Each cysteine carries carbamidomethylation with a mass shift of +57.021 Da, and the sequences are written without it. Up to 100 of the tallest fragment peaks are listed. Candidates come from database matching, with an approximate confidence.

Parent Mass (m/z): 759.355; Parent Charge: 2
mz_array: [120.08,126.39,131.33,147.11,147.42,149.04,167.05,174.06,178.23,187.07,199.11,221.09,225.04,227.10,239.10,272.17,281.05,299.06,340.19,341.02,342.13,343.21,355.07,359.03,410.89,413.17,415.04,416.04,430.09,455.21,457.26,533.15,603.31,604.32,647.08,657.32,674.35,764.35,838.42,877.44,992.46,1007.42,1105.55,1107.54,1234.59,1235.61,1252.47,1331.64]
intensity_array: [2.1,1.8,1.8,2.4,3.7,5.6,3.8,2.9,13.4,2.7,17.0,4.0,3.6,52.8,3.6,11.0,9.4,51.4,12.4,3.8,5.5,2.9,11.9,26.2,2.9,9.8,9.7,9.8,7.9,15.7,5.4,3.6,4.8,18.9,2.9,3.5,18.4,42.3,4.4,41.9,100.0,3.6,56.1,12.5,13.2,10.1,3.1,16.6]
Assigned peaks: {"immonium F": 120.08, "b(2)": 187.07, "int. PE-CO": 199.11, "int. PE": 227.10, "y(2)": 272.17, "int. PEI": 340.19, "int. DPE": 342.13, "y(3)": 343.21, "b(4)": 413.17, "int. DPEI": 455.21, "y(5)": 604.32, "y(11)-H2O++": 657.32, "y(6)": 764.35, "y(7)": 877.44, "y(8)": 992.46, "y(9)": 1105.55, "y(10)": 1234.59, "y(11)": 1331.64}
Interpretation: ADPEIDLCFNAPR
Estimated probability: 0.99
Calculated monoisotopic mass: 1516.6980 Da; Bonds covered: 9 of 12; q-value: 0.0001; Taxon: Trichoplusia ni; Order not fixed by the main ion series: A1-D2, F9-N10, P12-R13

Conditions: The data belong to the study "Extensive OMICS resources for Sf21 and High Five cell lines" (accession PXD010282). Species in the dataset: Spodoptera frugiperda and Trichoplusia ni. Sample details: strain: High Five; material: cells; extract: tryptic peptides, high pH reversed-phase prefractionated; method: MaxQuant Andromeda peak list, HCD FTMS. Digestion protease: trypsin. The peak lists were processed by MaxQuant, which moves fragments of known charge to their 1+ m/z.